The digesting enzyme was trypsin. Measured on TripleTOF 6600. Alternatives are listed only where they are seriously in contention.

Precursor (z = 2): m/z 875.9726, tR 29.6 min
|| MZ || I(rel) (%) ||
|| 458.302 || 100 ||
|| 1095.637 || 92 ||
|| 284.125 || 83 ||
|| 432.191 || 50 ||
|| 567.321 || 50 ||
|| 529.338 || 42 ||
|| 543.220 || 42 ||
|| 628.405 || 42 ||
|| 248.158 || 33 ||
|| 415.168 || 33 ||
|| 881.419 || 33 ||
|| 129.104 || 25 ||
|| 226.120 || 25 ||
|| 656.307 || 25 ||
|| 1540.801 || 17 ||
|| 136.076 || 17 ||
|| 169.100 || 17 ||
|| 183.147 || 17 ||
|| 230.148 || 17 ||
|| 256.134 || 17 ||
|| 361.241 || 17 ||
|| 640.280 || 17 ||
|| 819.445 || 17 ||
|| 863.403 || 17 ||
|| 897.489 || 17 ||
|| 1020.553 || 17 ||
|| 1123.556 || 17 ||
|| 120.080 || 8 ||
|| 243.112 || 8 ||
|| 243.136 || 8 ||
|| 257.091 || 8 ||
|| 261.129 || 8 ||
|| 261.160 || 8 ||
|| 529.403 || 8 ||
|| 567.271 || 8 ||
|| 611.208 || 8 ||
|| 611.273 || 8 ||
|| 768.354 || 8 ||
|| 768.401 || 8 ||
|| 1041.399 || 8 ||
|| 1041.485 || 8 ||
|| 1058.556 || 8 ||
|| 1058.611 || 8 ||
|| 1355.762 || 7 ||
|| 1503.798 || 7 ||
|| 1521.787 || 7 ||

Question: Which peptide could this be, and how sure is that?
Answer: LPGEMQPQLEVAPITK, near certain, 99%

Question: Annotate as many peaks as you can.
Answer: 458.30 [y4], 1095.64 [y10], 284.13 [int PGE], 529.34 [y5], 628.41 [y6], 248.16 [y2], 415.17 [int PGEM], 881.42 [b8], 226.12 [int QP], 656.31 [b6], 1540.80 [y14], 183.15 [a2], 230.15 [y2-H2O], 361.24 [y3], 640.28 [int PGEMQP], 819.45 [y15++], 863.40 [b8-H2O], 1123.56 [b10], 243.14 [int LE], 1503.80 [b14]

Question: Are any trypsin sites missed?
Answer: Zero.